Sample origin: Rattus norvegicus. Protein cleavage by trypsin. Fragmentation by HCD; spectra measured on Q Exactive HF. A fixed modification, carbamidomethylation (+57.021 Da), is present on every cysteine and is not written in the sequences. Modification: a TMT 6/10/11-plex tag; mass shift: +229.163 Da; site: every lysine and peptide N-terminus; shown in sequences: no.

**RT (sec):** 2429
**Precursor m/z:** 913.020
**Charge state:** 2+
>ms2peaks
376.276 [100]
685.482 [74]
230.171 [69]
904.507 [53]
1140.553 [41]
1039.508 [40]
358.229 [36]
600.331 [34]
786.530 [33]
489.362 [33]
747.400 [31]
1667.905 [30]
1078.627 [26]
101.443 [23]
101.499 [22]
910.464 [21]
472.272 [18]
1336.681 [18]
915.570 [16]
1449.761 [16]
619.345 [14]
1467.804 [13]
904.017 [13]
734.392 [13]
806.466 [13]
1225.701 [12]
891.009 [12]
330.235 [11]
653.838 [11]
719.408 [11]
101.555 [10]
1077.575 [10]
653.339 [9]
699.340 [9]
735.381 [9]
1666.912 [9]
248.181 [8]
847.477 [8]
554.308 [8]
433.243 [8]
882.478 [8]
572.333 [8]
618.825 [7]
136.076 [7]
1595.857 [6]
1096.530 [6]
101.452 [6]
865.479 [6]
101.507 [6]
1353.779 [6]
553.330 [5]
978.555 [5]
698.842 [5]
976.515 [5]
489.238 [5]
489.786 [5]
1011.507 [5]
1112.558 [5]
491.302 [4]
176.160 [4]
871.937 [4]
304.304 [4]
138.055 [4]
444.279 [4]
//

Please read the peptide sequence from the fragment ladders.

Precursor: m/z 913.020; charge: 2+; neutral mass: 1824.025 Da.

With water plus a proton (19.018) as the starting point, the y ladder from the C-terminus reads:
y1 376.276: +357.258 = K(+229.16)
y2 489.362: +113.086 = L/I
y4 685.482: +196.120 = possibly P + V
y5 786.530: +101.048 = T
y6 915.570: +129.040 = E
y7 1078.627: +163.057 = Y
y8 1225.701: +147.074 = F
y10 1467.804: +242.103 = possibly N + Q
From the end of the y ladder to the whole peptide (MH+): 357.23 = Q with the terminal +229.16

b-ion ladder, read starting at the N-terminus, from a single proton (1.007):
b1 358.229: +357.222 = Q with the terminal +229.16
b2 472.272: +114.043 = N
b3 600.331: +128.059 = Q
b4 747.400: +147.069 = F
b5 910.464: +163.064 = Y
b6 1039.508: +129.044 = E
b7 1140.553: +101.045 = T
b9 1336.681: +196.128 = possibly P + V
b10 1449.761: +113.080 = L/I
Between the last b ion and the whole peptide (MH+ - H2O): 357.26 = K(+229.16)

Combined: QNQFYET(196.128 Da)LK. These steps give only the mass of each gap. Read L as L or I.

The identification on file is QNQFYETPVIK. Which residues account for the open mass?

Gap 196.128 -> PV (196.121)
Whole peptide: calculated 1824.019 Da, measured 1824.025.

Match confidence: 0.99
Matched peaks:
mz,ion
376.276,y1 +K
489.362,y2 +I
685.482,y4 +PV
786.530,y5 +T
915.570,y6 +E
1078.627,y7 +Y
1225.701,y8 +F
1467.804,y10 +NQ
358.229,b1 +Q
472.272,b2 +N
600.331,b3 +Q
747.400,b4 +F
910.464,b5 +Y
1039.508,b6 +E
1140.553,b7 +T
1336.681,b9 +PV
1449.761,b10 +I
330.235,a1
444.279,a2
572.333,a3
719.408,a4
1011.507,a6
1112.558,a7
904.017,precursor-H2O²⁺
904.507,precursor-NH3²⁺
136.076,Y immonium
230.171,tag ion
Likely co-fragmented peptide: VHSPSGALEECYVTEIDQDK (3+), giving y2 491.302, b3 553.330, y4 734.392, y5 847.477, b7 865.479, y6 976.515, b8 978.555